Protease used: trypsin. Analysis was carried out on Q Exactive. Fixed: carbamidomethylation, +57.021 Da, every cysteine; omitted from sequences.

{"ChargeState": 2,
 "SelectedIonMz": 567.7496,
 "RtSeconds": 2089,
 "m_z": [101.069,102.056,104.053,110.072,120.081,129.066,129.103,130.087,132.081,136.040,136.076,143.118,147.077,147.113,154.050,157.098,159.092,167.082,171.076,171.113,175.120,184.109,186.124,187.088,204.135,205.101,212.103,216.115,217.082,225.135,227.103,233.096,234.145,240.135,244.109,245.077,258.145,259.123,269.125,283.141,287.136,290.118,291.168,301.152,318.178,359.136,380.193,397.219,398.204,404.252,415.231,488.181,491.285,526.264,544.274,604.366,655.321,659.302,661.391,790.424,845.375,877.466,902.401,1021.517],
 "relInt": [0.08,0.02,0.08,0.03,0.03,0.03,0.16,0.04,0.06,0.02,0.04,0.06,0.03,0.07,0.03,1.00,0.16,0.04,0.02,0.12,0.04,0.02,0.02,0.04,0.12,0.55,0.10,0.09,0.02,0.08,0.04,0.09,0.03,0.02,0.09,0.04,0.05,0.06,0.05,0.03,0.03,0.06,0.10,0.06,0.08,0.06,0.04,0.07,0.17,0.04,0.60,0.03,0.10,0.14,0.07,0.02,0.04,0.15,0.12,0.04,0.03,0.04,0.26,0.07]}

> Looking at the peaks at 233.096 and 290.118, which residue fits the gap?
Taking the difference yields 57.022, in agreement with glycine (G), residue mass 57.021.

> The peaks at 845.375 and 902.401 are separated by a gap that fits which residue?
Gap of 57.026 observed, consistent with residue mass 57.021 for glycine (G).

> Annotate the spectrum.
147.113: y1 +K; 204.135: y2 +G; 318.178: y3 +N; 415.231: y4 +P; 544.274: y5 +E; 659.302: y6 +D; 845.375: y7 +W; 902.401: y8 +G; 233.096: b2 +TM; 290.118: b3 +G; 129.103: y1-18; 130.087: y1-17; 186.124: y2-18; 301.152: y3-17; 397.219: y4-18; 398.204: y4-17; 526.264: y5-18; 205.101: a2; 184.109: int PN-28; 212.103: int PN; 216.115: int GW-28; 217.082: int DE-28; 227.103: int EP; 244.109: int GW; 245.077: int DE; 269.125: int PNG; 359.136: int GWD; 488.181: int GWDE; 102.056: Imm-E; 104.053: Imm-M; 159.092: Imm-W

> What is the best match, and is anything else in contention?
TMGWDEPNGK 0.99
Probably co-isolated: LGSSEGLSIGSK, 2+, precursor 567.81. Ions: 171.113: b2; 234.145: y2; 258.145: b3; 291.168: y3; 404.252: y4; 491.285: y5; 604.366: y6; 661.391: y7; 877.466: y9; 1021.517: y11